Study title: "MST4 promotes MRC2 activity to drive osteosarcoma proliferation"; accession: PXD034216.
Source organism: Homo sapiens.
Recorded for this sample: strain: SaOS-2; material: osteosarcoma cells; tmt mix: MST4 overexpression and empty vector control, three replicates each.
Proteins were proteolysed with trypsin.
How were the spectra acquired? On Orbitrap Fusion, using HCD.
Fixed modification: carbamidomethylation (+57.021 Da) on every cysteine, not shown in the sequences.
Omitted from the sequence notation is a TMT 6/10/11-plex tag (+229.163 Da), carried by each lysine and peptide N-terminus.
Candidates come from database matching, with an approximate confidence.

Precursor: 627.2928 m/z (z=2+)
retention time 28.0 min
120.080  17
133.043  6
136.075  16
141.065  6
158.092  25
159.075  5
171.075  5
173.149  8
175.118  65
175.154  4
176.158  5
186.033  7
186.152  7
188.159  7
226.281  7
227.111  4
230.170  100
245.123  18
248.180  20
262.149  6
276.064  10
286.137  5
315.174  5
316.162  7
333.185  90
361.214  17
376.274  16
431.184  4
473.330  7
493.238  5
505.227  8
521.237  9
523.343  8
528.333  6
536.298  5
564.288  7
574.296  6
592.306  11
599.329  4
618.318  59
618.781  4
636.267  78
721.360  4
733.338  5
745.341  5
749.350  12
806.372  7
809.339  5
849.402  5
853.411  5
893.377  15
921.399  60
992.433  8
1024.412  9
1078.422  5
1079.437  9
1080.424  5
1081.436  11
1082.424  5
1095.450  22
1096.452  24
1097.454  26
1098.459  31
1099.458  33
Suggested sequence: MCDIGDASR, high
Mods: only the fixed ones; Elemental formula: C46[13C]4H85N14[15N]O18S2; Precursor error: -2.6 ppm; Intensity explained: 63%; Cleavages seen: 8 of 8; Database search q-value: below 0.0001; Organism: Homo sapiens
Identified fragments: {"175.12": "y1", "262.15": "y2", "333.19": "y3", "505.23": "y5", "618.32": "y6", "733.34": "y7", "893.38": "y8", "361.21": "b1", "521.24": "b2", "636.27": "b3", "749.35": "b4", "806.37": "b5", "921.40": "b6", "992.43": "b7", "158.09": "y1-NH3", "245.12": "y2-NH3", "315.17": "y3-H2O", "316.16": "y3-NH3", "431.18": "y4-NH3", "493.24": "a2", "618.78": "precursor-NH3²⁺", "141.07": "int AS-H2O", "159.08": "int AS", "276.06": "int CD", "286.14": "int DIG", "133.04": "Imm-C(cam)", "230.17": "cleaved tag"}